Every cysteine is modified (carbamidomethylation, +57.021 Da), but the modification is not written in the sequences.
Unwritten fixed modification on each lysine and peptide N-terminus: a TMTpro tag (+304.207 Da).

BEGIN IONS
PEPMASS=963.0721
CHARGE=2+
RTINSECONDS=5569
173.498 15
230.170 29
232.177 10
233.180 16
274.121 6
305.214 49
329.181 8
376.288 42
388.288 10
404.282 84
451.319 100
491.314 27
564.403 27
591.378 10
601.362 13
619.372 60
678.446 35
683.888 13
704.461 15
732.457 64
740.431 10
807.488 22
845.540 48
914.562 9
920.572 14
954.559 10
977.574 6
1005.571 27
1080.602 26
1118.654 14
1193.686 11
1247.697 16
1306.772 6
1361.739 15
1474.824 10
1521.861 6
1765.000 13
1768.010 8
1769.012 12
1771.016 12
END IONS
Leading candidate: VSQLLCLENIK - secure, 99%
Matched intensity: 83%
Backbone bonds with an ion: 10 of 10
Protein: ADP-ribosylation factor-like protein 6 (Arl6, A0ABK0LT77)
Residues: 172-182
Taxon: Rattus norvegicus
Fragment assignments:
451.32,y1
564.40,y2
678.45,y3
807.49,y4
920.57,y5
1080.60,y6
1193.69,y7
1306.77,y8
1521.86,y10
404.28,b1
491.31,b2
619.37,b3
732.46,b4
845.54,b5
1005.57,b6
1118.65,b7
1247.70,b8
1361.74,b9
1474.82,b10
601.36,b3-H2O
376.29,a1
591.38,a3
704.46,a4
977.57,a6
954.56,precursor-NH3++
274.12,internal LC
329.18,internal SQL
305.21,whole tag

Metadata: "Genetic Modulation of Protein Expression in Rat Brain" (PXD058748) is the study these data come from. The biological source of the sample is Rattus norvegicus. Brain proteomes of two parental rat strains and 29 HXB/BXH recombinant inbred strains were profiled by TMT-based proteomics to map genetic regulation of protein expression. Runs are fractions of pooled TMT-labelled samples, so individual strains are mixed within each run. Recorded for this sample: material: whole brain. Protease used: trypsin. Fragmentation by HCD; spectra measured on Orbitrap Fusion.